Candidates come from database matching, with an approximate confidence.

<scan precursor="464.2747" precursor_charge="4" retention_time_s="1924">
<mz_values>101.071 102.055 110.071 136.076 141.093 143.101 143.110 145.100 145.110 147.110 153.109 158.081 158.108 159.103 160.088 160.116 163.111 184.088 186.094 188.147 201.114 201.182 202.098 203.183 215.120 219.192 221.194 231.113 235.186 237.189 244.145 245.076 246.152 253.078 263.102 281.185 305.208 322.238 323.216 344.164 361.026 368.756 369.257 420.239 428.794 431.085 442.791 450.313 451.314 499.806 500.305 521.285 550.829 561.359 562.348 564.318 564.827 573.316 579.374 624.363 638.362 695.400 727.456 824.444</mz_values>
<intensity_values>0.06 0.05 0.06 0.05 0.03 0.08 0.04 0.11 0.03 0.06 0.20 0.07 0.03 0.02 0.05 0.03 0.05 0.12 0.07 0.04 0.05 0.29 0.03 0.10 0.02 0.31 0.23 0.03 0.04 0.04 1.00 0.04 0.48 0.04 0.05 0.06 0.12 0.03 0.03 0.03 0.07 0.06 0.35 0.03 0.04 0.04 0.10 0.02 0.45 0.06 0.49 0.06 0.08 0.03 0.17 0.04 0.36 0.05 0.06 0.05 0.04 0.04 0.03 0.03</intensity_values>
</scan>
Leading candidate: [+304.2054]-K[+304.2054]FDEFQK[+304.2054]
Chance of being right: 0.99
PTMs: an iTRAQ 8-plex tag on the N-terminus, an iTRAQ 8-plex tag on K1 and an iTRAQ 8-plex tag on K7; Elemental formula: C65[13C]21H136N19[15N]3O22; Calculated mass: 1853.0815 Da; Precursor mass error: -6.4 ppm; Bond coverage: 6 of 6; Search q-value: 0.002; Precursor neutral mass: 1853.070 Da
Fragment matches: y1 (451.314) | y2 (579.374) | b1++ (369.257) | b2++ (442.791) | b3++ (500.305) | b4++ (564.827) | b5++ (638.362) | y2-H2O (561.359) | y2-NH3 (562.348) | immonium Q (101.071) | immonium E (102.055)

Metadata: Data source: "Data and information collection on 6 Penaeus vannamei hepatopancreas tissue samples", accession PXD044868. Organism(s): Penaeus vannamei. Sample details: material: hepatopancreas; treatment: white spot syndrome virus infection; time: 12 h post infection. Digestion enzyme: trypsin. Instrument = Q Exactive HF.